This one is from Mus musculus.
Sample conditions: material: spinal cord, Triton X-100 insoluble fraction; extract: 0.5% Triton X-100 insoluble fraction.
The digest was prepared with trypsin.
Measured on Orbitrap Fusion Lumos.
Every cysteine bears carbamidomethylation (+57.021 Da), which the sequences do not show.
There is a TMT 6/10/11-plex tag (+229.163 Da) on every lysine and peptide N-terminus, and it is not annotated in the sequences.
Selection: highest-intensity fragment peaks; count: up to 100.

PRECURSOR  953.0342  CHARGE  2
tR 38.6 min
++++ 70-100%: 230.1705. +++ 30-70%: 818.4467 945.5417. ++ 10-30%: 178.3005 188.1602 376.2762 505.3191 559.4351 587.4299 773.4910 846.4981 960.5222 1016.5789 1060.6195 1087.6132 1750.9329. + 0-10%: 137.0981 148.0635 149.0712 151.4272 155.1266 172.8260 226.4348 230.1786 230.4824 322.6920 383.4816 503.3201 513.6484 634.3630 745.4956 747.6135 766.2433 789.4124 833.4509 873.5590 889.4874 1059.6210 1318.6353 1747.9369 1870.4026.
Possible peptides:
* KGEGDAAPSEEK | 99%
Chemical formula: C73[13C]12H140N17[15N]3O28; Intensity explained: 65%; Bonds covered: 8 of 11; Protein: Neuromodulin (Gap43, P06837); Position in protein: 114-125; Protein's organism: Mus musculus; Order not fixed by the main ion series: G2-E3, G4-D5, P8-S9
Peak labels: 376.2762 y_1, 505.3191 y_2, 634.3630 y_3, 818.4467 y_5, 889.4874 y_6, 960.5222 y_7, 1318.6353 y_11, 587.4299 b_1, 773.4910 b_3, 945.5417 b_5, 1016.5789 b_6, 1087.6132 b_7, 559.4351 a_1, 745.4956 a_3, 1059.6210 a_7, 230.1705 cleaved tag